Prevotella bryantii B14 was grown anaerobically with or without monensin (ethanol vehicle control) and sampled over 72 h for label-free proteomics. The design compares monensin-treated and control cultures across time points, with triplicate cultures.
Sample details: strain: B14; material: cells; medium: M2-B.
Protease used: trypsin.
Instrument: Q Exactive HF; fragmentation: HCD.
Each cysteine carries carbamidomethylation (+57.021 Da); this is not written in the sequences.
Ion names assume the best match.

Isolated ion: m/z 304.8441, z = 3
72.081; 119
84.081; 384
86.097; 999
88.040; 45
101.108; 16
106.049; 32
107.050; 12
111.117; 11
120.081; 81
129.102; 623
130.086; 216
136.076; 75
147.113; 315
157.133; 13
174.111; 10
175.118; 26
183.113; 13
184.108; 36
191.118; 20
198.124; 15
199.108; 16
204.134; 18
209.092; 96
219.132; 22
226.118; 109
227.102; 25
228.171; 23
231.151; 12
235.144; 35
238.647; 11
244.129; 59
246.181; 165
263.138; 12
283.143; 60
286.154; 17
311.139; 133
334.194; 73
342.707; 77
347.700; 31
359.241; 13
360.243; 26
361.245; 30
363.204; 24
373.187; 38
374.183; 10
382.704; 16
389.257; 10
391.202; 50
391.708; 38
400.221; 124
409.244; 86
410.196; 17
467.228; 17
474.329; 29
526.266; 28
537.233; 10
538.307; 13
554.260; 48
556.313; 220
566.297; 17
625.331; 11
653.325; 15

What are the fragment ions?
y1 147.113, y2 246.181, y3 409.244, y4 556.313, y5(2+) 342.707, y6(2+) 400.221, y1-H2O 129.102, y1-NH3 130.086, y2-H2O 228.171, y5-NH3(2+) 334.194, y6-NH3(2+) 391.708, b4-NH3(2+) 244.129, YV-CO internal 235.144, YV internal 263.138, FY-CO internal 283.143, FY internal 311.139, DKFY internal 554.260, imm V 72.081, imm K-NH3 84.081, imm L/I 86.097, imm D 88.040, imm K 101.108, imm F 120.081, imm Y 136.076

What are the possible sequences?
LDKFYVK
How sure: confident